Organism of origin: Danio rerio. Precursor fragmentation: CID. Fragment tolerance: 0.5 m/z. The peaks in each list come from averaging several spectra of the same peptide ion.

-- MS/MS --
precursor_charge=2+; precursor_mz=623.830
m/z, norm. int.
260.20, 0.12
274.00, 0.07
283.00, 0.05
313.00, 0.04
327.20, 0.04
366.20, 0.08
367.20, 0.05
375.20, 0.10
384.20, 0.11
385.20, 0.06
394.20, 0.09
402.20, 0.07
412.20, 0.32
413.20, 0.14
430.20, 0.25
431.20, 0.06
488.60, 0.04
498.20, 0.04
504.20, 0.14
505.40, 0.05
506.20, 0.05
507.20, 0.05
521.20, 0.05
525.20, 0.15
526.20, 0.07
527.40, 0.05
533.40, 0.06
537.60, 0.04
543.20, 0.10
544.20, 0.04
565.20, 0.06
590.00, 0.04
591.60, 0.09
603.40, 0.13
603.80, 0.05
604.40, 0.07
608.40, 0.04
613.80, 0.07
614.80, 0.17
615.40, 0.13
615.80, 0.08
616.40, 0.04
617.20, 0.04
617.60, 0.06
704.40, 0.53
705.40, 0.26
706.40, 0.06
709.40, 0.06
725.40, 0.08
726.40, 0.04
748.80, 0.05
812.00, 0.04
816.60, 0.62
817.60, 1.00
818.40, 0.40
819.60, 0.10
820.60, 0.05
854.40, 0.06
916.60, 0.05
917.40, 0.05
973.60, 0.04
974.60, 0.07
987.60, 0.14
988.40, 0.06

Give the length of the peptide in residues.
Length: 12 residues.

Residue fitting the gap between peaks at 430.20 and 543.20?
Difference 113.00, in line with leucine or isoleucine (L/I) (residue mass 113.08).

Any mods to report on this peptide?
No modification to report.

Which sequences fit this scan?
TGDGVITVEDLK, very strong

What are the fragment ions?
m/z 260.20: y2
m/z 274.00: b3
m/z 313.00: b4-H2O
m/z 375.20: y3
m/z 402.20: a5
m/z 412.20: b5-H2O
m/z 430.20: b5
m/z 431.20: b5 13C
m/z 504.20: y4
m/z 505.40: y4 13C
m/z 525.20: b6-H2O
m/z 543.20: b6
m/z 544.20: b6 13C
m/z 603.40: y5
m/z 614.80: prec-H2O 2+
m/z 704.40: y6
m/z 705.40: y6 13C
m/z 725.40: b8-H2O
m/z 726.40: b8-H2O 13C
m/z 817.60: y7
m/z 818.40: y7 13C
m/z 854.40: b9-H2O
m/z 916.60: y8
m/z 973.60: y9
m/z 987.60: b10
m/z 988.40: b10 13C